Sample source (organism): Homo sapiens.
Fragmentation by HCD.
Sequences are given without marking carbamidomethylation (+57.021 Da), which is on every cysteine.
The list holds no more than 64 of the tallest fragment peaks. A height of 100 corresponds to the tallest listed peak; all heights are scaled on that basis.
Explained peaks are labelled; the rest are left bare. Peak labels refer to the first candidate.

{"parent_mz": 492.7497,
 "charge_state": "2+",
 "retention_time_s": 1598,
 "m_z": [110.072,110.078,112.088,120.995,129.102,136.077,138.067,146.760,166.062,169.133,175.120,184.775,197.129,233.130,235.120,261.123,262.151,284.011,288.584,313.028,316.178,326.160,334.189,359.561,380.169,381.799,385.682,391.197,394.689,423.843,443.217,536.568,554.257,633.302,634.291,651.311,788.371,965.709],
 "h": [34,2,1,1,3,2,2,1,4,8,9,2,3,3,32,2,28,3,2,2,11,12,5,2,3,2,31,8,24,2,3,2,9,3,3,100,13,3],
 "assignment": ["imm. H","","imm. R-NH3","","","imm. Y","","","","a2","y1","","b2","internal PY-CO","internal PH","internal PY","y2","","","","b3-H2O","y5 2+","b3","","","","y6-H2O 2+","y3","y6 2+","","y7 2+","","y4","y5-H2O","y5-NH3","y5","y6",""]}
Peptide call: VPHPYESR, very strong
Modified residues: none; Chemical formula: C44H65N13O13; Theoretical neutral mass: 983.4825 Da; Mass error: +2.4 ppm; Cleavages seen: 7 of 7; Species: Homo sapiens; Neutral mass: 983.485 Da